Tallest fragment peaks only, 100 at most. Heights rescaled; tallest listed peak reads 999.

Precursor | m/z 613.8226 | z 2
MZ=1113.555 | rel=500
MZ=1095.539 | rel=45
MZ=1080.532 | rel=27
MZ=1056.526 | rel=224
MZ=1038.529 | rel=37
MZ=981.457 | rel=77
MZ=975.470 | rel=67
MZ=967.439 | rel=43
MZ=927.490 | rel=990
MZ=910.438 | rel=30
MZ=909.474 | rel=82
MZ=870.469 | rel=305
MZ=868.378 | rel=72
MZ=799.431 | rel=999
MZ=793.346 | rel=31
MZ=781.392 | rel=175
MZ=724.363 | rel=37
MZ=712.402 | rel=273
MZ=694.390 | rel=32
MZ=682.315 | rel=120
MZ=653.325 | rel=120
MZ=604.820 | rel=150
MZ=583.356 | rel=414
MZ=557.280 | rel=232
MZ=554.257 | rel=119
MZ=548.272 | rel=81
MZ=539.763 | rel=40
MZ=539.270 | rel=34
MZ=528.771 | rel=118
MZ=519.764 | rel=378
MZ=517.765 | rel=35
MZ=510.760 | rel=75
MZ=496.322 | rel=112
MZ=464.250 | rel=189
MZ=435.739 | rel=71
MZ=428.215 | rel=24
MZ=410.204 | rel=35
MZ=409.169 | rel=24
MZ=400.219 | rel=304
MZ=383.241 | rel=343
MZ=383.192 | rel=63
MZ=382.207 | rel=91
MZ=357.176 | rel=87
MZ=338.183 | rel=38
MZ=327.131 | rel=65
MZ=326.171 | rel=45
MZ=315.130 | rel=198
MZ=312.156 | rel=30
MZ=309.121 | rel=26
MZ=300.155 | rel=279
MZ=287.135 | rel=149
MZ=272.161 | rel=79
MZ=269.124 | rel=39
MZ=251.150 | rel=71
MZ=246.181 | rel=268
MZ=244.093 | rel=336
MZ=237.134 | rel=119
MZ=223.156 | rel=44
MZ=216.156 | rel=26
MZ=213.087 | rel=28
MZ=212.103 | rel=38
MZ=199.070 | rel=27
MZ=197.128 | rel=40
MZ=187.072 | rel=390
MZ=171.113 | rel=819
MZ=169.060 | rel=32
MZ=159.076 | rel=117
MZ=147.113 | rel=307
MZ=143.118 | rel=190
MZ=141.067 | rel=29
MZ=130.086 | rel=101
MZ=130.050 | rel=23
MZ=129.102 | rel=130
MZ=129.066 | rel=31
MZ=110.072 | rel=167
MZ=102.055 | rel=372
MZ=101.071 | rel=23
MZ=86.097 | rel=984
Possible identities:
1) LGEGASESLHVK, probability 99%
Modified residues: none
Elemental formula: C52H87N15O19
Monoisotopic mass: 1225.6303 Da
Precursor error: +0.3 ppm
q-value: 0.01
Neutral mass: 1225.631 Da
Specificity: one end was not made by the enzyme
Order taken from the database: none
Fragment annotation: y7 (799.431) | y9 (927.490) | L/I immonium (86.097) | b2 (171.113) | y11 (1113.555) | y5 (583.356) | int. GE (187.072) | y10-H2O(2+) (519.764) | E immonium (102.055) | y3 (383.241) | int. GEG (244.093) | y1 (147.113) | y8 (870.469) | y7(2+) (400.219) | b3 (300.155) | y6 (712.402) | y2 (246.181) | y11(2+) (557.280) | y10 (1056.526) | int. GEGA (315.130) | a2 (143.118) | y9(2+) (464.250) | H immonium (110.072) | p-H2O(2+) (604.820) | y1-H2O (129.102) | int. HV (237.134) | y10(2+) (528.771) | int. AS (159.076) | y4 (496.322) | y1-NH3 (130.086) | b4 (357.176) | y9-H2O (909.474) | y11-H2O(2+) (548.272) | a3 (272.161) | b10 (981.457) | y8(2+) (435.739) | int. LH (251.150) | y11-H2O (1095.539) | int. LH-CO (223.156) | int. SLH (338.183) | y10-H2O (1038.529) | b5-H2O (410.204) | y6-H2O (694.390) | int. GE-H2O (169.060) | int. GA (129.066) | int. AS-H2O (141.067) | b11 (1080.532) | b5 (428.215) | int. GA-CO (101.071)

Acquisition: Proteins were cut into peptides with trypsin. Which instrument? Q Exactive HF.